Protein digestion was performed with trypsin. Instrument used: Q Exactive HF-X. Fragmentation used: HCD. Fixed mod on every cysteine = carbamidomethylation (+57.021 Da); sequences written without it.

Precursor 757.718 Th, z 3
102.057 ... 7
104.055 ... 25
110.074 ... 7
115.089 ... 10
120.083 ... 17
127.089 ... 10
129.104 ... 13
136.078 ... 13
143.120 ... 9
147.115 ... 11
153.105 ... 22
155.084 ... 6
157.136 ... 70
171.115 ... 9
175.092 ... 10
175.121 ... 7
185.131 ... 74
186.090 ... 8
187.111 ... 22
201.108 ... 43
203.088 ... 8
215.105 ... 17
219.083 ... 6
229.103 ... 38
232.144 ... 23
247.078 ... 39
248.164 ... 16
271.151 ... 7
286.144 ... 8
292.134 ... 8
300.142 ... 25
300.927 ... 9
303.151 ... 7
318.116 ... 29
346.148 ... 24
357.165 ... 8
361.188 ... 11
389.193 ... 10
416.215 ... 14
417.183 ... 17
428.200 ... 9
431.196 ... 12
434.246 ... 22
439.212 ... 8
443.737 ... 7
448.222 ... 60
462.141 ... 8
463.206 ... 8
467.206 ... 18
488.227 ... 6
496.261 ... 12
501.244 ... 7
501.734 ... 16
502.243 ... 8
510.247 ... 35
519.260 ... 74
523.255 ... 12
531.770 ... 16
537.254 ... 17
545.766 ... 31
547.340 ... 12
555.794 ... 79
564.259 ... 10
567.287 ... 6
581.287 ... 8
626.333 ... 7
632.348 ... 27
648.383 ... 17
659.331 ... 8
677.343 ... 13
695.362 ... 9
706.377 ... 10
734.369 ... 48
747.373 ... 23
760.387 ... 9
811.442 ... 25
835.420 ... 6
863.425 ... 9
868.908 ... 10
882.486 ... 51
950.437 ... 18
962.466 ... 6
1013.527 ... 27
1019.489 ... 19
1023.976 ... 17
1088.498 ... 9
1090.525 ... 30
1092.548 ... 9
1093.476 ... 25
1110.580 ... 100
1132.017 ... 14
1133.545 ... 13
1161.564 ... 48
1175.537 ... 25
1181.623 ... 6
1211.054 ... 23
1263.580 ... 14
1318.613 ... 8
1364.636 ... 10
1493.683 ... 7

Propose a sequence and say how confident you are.
ANSGHPGLPMGAAPMAYTLWTK (95%)

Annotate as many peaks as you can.
Imm-M at 104.055; Imm-H at 110.074; y1-H2O+ at 129.104; Imm-Y at 136.078; y1+ at 147.115; b2+ at 186.090; y2+ at 248.164; int APM at 300.142; int PMGA at 357.165; b9++ at 416.215; int PMGAA at 428.200; y3+ at 434.246; a5+ at 439.212; int PMAY at 463.206; b5+ at 467.206; b11-H2O++ at 501.244; b11-NH3++ at 501.734; b11++ at 510.247; b12-NH3++ at 537.254; b12++ at 545.766; y9++ at 555.794; b6+ at 564.259; b13++ at 581.287; y5+ at 648.383; int PMAYTL at 677.343; a8+ at 706.377; b8+ at 734.369; y14-H2O++ at 760.387; y6+ at 811.442; y7+ at 882.486; b10+ at 962.466; y8+ at 1013.527; b11+ at 1019.489; b12+ at 1090.525; y9+ at 1110.580; b13+ at 1161.564; y10+ at 1181.623

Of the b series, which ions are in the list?
b2, b5, b6, b8, b9, b10, b11, b12 and b13.